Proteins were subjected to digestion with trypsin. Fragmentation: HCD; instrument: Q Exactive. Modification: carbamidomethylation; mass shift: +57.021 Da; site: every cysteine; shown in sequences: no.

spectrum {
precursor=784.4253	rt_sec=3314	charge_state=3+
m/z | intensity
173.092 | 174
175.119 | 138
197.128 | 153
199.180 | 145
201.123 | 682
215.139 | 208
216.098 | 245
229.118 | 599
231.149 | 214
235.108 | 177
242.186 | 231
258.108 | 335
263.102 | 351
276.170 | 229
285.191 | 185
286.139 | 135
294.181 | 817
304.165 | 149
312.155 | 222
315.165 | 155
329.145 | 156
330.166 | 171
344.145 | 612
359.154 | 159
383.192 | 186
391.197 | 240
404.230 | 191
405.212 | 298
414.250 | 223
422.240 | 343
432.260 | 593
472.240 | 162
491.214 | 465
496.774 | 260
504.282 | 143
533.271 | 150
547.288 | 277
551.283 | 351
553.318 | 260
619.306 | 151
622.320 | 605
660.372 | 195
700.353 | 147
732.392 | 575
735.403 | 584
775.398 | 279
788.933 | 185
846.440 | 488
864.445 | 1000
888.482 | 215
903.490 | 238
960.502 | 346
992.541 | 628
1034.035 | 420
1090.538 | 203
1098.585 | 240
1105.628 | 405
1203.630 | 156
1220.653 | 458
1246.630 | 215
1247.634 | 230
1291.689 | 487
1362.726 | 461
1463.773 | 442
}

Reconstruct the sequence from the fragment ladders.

Neutral mass 2350.254 Da (precursor m/z 784.4253, 3+).

y series, C-terminal residue first, counted from water plus a proton (19.018):
y2 294.181: +275.163 = maybe F + K; order not shown
y3 422.240: +128.059 = Q
y4 551.283: +129.043 = E
y5 622.320: +71.037 = A
y6 735.403: +113.083 = L/I
y7 864.445: +129.042 = E
y8 992.541: +128.096 = K
y9 1105.628: +113.087 = L/I
y10 1220.653: +115.025 = D
y11 1291.689: +71.036 = A
y12 1362.726: +71.037 = A
y13 1463.773: +101.047 = T
From the end of the y ladder to the whole peptide (MH+): 887.49 = a gap, not read here

For the b series, read from the N-terminus and start from a proton (1.007):
b 285.191: +284.184 = maybe K + R; order not shown
b 432.260: +147.069 = F
b 547.288: +115.028 = D
b 660.372: +113.084 = L/I
b 775.398: +115.026 = D
b 888.482: +113.084 = L/I
b 1246.630: +358.148 = a gap, not read here

Result: {284.184}FDLDLTAADLKELAEQ{275.163}, incomplete where a mass is shown. Any L could be I.

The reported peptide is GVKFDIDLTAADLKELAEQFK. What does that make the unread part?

GVK accounts for the 284.184 gap (calc. 284.185).
FK accounts for the 275.163 gap (calc. 275.163).
Peptide mass: 2350.242 Da (calculated).

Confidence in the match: almost certain
Fragment assignments: y2 at 294.181 | y3 at 422.240 | y4 at 551.283 | y5 at 622.320 | y6 at 735.403 | y7 at 864.445 | y8 at 992.541 | y8 2+ at 496.774 | y9 at 1105.628 | y9 2+ at 553.318 | y10 at 1220.653 | y11 at 1291.689 | y12 at 1362.726 | y13 at 1463.773 | y13 2+ at 732.392 | y14 2+ at 788.933 | y15 2+ at 846.440 | y17 2+ at 960.502 | y18 2+ at 1034.035 | b3 at 285.191 | b4 at 432.260 | b5 at 547.288 | b6 at 660.372 | b7 at 775.398 | b8 at 888.482 | b12 at 1246.630 | y2-H2O at 276.170 | y3-H2O at 404.230 | y3-NH3 at 405.212 | y4-H2O at 533.271 | y10-NH3 at 1203.630 | b4-H2O at 414.250 | internal-TA at 173.092 | internal-LT-H2O at 197.128 | internal-DI-CO at 201.123 | internal-LT at 215.139 | internal-DI at 229.118 | internal-FD-CO at 235.108 | internal-LK at 242.186 | internal-EQ at 258.108 | internal-FD at 263.102 | internal-DLT-H2O at 312.155 | internal-AEQ at 329.145 | internal-DLT at 330.166 | internal-DID at 344.145 | internal-TAAD at 359.154 | internal-KFD at 391.197 | internal-FDID at 491.214 | internal-KFDI at 504.282 | b12 M+1 at 1247.634